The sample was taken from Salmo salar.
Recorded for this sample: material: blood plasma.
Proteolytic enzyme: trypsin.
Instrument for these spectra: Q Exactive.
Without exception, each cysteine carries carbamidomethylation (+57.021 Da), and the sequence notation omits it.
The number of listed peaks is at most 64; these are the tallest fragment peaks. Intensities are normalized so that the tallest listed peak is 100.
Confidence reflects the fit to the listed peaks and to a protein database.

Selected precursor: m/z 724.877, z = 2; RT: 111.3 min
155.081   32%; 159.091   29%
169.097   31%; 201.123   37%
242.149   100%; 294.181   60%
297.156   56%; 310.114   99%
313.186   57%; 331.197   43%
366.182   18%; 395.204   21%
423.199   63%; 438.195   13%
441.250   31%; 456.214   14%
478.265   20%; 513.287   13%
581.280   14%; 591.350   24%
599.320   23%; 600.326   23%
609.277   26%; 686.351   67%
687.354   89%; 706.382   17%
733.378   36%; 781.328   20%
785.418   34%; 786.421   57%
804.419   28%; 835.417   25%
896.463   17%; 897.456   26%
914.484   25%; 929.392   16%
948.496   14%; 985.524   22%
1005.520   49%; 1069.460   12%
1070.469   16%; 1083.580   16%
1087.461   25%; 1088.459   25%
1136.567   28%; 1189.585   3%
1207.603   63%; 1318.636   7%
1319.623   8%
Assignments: 242.149 b2 | 1207.603 y11 | 313.186 b3 | 1005.520 y9 | 331.197 y3 | 1136.567 y10 | 835.417 y7 | 591.350 y5 | 478.265 y4 | 706.382 y6 | 948.496 y8 | 1318.636 y12-17 | 1189.585 y11-18
What it could be:
1. LQAMGLEDLFSPK - 99%
Modifications: none | Chemical formula: C65H105N15O20S | Monoisotopic mass: 1447.7381 Da | Explained intensity: 28% | Source protein: Antithrombin-III (antithrombin, Q9PTA8) | Location: 355-367 | Neutral mass: 1447.739 Da | Order taken from the database: L1-Q2, S11-K13